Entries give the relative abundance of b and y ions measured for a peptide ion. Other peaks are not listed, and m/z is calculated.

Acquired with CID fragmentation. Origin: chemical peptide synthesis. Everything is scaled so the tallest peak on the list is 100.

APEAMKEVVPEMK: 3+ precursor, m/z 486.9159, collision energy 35
147.113 2 y1
169.097 8 b2
204.102 1 y3 2+
252.628 17 y4 2+
278.153 37 y2
298.140 8 b3
302.162 6 y5 2+
369.177 5 b4
379.181 8 b7 2+
407.196 3 y3
416.218 7 y7 2+
428.715 30 b8 2+
478.250 50 b9 2+
480.265 20 y8 2+
500.217 18 b5
504.249 100 y4
545.785 10 y9 2+
581.304 31 y10 2+
591.297 27 b11 2+
603.317 22 y5
628.312 9 b6
645.825 95 y11 2+
656.817 3 b12 2+
694.352 37 y12 2+
702.385 10 y6
757.355 5 b7
831.428 4 y7
856.423 14 b8
955.492 13 b9
959.523 1 y8
1161.601 1 y10
1181.587 1 b11

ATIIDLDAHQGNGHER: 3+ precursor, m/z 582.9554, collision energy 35
173.092 2 b2
175.119 1 y1
221.114 1 y3 2+
286.176 4 b3
304.162 1 y2
306.646 1 y5 2+
335.157 1 y6 2+
399.186 5 y7 2+
399.260 5 b4
441.220 1 y3
467.716 4 y8 2+
475.751 1 b9 2+
498.242 2 y4
503.234 12 y9 2+
514.287 3 b5
560.748 8 y10 2+
568.291 3 b11 2+
612.285 1 y5
617.290 16 y11 2+
625.312 1 b12 2+
627.371 1 b6
653.823 1 b13 2+
669.306 2 y6
674.803 79 y12 2+
722.352 5 b14 2+
731.345 100 y13 2+
742.398 2 b7
786.874 1 b15 2+
787.887 66 y14 2+
797.365 2 y7
813.435 1 b8
838.411 2 y15 2+
934.424 1 y8
950.494 1 b9
1005.461 1 y9
1078.553 1 b10
1135.574 1 b11
1233.572 1 y11
1249.617 1 b12
1306.639 1 b13

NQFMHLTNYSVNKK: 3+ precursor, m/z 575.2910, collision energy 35
195.129 1 y3 2+
243.109 9 b2
244.663 1 y4 2+
275.208 1 y2
288.179 2 y5 2+
369.711 2 y6 2+
386.184 1 b6 2+
389.251 2 y3
390.177 5 b3
426.732 3 y7 2+
477.256 5 y8 2+
488.319 5 y4
521.218 3 b4
533.798 4 y9 2+
575.261 1 b9 2+
575.351 1 y5
602.328 9 y10 2+
618.777 2 b10 2+
658.277 1 b5
667.848 16 y11 2+
668.311 16 b11 2+
725.333 1 b12 2+
738.414 5 y6
741.382 100 y12 2+
771.361 2 b6
789.380 2 b13 2+
805.411 5 y13 2+
852.457 3 y7
872.408 1 b7
953.505 2 y8
986.451 1 b8
1066.589 1 y9
1149.515 1 b9
1203.648 1 y10
1236.547 1 b10
1335.615 1 b11
1449.658 1 b12

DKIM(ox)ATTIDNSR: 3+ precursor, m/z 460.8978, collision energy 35
175.119 8 y1
179.110 2 b3 2+
244.129 7 b2
246.114 6 y4 2+
262.151 4 y2
288.147 4 b5 2+
302.656 31 y5 2+
338.670 24 b6 2+
353.180 23 y6 2+
357.213 8 b3
376.194 16 y3
389.194 28 b7 2+
403.704 13 y7 2+
439.222 32 y8 2+
445.736 81 b8 2+
491.221 100 y4
503.250 14 b9 2+
504.249 12 b4
560.271 10 b10 2+
569.282 11 y10 2+
575.286 14 b5
604.305 44 y5
633.330 6 y11 2+
676.333 12 b6
705.353 23 y6
777.381 22 b7
806.400 2 y7
877.437 1 y8
890.465 1 b8

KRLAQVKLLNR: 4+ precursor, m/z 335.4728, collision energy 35
133.434 1 b3 3+
143.105 1 b2 2+
145.085 1 y2 2+
157.113 2 b4 3+
175.119 7 y1
201.627 6 y3 2+
215.147 1 y5 3+
232.822 1 b6 3+
235.166 8 b4 2+
248.169 2 y6 3+
258.169 23 y4 2+
285.203 9 b2
289.162 46 y2
290.855 47 y7 3+
313.215 8 b8 3+
314.535 7 y8 3+
322.216 11 y5 2+
348.729 3 b6 2+
350.910 1 b9 3+
352.229 5 y9 3+
371.750 50 y6 2+
402.246 58 y3
404.263 100 y10 3+
412.777 9 b7 2+
435.780 33 y7 2+
469.319 8 b8 2+
469.325 8 b4
471.298 14 y8 2+
515.330 32 y4
525.861 1 b9 2+
527.840 10 y9 2+
597.383 1 b5
643.425 3 y5
696.452 2 b6
742.493 1 y6
941.589 1 y8